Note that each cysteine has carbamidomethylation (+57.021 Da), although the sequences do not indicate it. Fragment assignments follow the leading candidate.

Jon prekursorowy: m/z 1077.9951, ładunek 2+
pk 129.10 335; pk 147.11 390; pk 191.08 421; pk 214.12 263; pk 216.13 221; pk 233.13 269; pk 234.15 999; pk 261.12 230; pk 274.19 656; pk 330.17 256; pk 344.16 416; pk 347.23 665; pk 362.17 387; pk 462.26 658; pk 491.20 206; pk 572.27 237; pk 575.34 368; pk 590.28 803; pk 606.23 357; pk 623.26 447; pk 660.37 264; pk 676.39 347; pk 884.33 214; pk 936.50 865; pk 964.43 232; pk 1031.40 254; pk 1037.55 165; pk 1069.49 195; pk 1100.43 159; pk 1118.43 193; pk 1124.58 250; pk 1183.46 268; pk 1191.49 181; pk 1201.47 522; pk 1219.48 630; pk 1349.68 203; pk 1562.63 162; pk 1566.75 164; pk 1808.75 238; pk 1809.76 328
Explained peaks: y1 = 147.11, y2 = 234.15, y3 = 347.23, y4 = 462.26, y5 = 575.34, y6 = 676.39, y8 = 936.50, y9 = 1037.55, y10 = 1124.58, b5 = 623.26, b7 = 884.33, b8 = 1031.40, b9 = 1118.43, b10 = 1219.48, b15 = 1808.75, y1-H2O = 129.10, y2-H2O = 216.13, b5-NH3 = 606.23, b9-H2O = 1100.43, b10-H2O = 1201.47, b13-H2O = 1562.63, a10 = 1191.49, precursor-NH3(2+) = 1069.49, PY-CO internal = 233.13, PY internal = 261.12, TLD internal = 330.17, TPY-H2O internal = 344.16, TPY internal = 362.17, PYTLD internal = 590.28, b15 13C = 1809.76
Sequence: KGWNDCTFSTPYTLDLSK, carrying a sodium ion in place of a proton (+21.982 Da) at an undetermined site
Assignment confidence: 90%

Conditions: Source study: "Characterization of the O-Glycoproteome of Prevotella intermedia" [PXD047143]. organism=Prevotella intermedia ATCC 25611 = DSM 20706. Proteolysis: trypsin. Instrument = Orbitrap Fusion Lumos.